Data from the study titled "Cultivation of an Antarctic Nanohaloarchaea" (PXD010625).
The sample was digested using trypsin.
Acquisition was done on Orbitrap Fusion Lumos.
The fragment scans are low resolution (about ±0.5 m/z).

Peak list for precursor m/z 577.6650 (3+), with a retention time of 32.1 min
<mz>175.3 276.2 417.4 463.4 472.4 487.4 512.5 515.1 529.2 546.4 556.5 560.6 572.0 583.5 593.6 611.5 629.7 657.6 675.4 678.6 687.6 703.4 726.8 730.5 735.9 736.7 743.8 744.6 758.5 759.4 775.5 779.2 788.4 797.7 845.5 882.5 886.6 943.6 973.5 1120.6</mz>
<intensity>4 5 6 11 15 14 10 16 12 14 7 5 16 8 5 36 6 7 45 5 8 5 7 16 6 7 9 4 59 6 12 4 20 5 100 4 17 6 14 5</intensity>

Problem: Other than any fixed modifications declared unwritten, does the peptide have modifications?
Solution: No, there is none to report.

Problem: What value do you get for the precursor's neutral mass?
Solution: 1729.973 Da, found by subtracting 1.00728 from the m/z and multiplying the difference by 3.

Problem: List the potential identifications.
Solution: LREIVFKGIEEIER
Confidence: 99%
Close rivals: none

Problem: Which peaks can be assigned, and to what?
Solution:
y1: 175.3
y3: 417.4
y4: 546.4
y5: 675.4
y6: 788.4
y7: 845.5
y8: 973.5
y8^2: 487.4
y9: 1120.6
b4: 512.5
b5: 611.5
b6: 758.5
b7: 886.6
b8: 943.6
b8^2: 472.4
b9^2: 529.2
b10^2: 593.6
b13^2: 779.2
b8-H2O^2: 463.4
a5: 583.5
a6: 730.5
precursor-H2O^3: 572.0
b6 iso1: 759.4